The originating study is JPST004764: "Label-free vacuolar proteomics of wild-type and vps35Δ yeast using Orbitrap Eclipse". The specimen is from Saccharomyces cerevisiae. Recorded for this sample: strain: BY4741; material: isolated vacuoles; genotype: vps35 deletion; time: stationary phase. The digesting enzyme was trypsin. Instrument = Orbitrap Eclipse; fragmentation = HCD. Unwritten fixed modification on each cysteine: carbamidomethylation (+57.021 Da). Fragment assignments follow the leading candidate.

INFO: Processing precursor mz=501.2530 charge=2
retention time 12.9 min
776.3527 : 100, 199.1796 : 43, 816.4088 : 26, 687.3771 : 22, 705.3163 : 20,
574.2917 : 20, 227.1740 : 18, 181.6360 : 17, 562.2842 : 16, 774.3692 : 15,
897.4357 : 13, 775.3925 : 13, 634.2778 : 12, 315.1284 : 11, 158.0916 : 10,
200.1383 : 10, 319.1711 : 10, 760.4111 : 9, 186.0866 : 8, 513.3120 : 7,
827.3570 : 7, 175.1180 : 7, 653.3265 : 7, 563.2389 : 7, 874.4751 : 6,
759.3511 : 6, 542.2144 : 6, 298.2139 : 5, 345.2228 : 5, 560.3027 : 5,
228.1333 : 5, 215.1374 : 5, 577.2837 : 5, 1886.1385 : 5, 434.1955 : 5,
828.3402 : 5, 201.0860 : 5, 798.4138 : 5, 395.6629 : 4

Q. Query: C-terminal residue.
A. R, arginine.

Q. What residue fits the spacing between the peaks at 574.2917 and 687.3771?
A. The two peaks differ by 113.0854; this matches leucine or isoleucine (L/I), residue mass 113.0841.

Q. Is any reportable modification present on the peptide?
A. No, none to report.

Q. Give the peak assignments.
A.
  158.09 a2
  175.12 y1
  186.09 b2
  315.13 b3
  345.22 y3
  574.29 y5
  687.38 y6
  798.41 y7-H2O

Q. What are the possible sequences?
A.
1. NAEINDAVR | near certain, 99%